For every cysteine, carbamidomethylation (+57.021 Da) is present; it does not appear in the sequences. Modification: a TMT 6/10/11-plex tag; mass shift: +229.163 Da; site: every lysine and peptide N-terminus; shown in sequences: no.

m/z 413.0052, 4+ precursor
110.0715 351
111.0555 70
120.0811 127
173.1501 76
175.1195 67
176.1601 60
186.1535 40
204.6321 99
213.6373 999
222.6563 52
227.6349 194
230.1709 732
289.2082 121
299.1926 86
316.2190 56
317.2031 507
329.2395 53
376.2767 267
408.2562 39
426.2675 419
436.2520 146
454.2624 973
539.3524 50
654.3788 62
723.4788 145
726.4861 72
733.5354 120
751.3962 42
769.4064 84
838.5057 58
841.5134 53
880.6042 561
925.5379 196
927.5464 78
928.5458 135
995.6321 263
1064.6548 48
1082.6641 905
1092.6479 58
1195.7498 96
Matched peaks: y1 +K at 376.28, y2 +K at 733.54, y3 +F at 880.60, y4 +D at 995.63, y5 +S at 1082.66, y6 +L at 1195.75, b1 +S at 317.20, b2 +H at 454.26, b2++ at 227.63, b4 +LS at 654.38, b5 +D at 769.41, y5-H2O at 1064.65, b2-H2O at 436.25, b5-H2O at 751.40, a1 at 289.21, a2 at 426.27, a3 at 539.35, Imm-H at 110.07, Imm-F at 120.08, tag ion at 230.17
Potential peptides:
#1 SHLSDFKK - 99%
Elemental formula: C67[13C]12H128N15[15N]3O19
Monoisotopic mass: 1647.9917 Da
Intensity explained: 71%
Backbone bonds with an ion: 7 of 7
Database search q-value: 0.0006
Protein match: Rabenosyn-5 (RBSN, Q9H1K0)
Position in protein: 101-108
Species: Homo sapiens
Order not fixed by the main ion series: none

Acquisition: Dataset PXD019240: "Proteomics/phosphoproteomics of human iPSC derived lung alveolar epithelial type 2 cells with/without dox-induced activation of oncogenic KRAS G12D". In terms of species, the sample is from Homo sapiens. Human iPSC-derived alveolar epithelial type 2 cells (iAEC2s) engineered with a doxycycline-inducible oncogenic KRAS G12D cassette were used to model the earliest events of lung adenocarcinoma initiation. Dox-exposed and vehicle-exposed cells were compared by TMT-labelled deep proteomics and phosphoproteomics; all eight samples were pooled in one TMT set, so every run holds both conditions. Recorded for this sample: strain: iPSC line with NKX2-1 GFP and SFTPC tdTomato reporters; material: iPSC-derived alveolar epithelial type 2 cells; genotype: doxycycline-inducible KRAS G12D in AAVS1; extract: whole proteome; tmt mix: doxycycline vs vehicle. Protein cleavage by trypsin. Mass spectrometer: Q Exactive HF-X. Note that fragments of known charge are reported as if singly charged.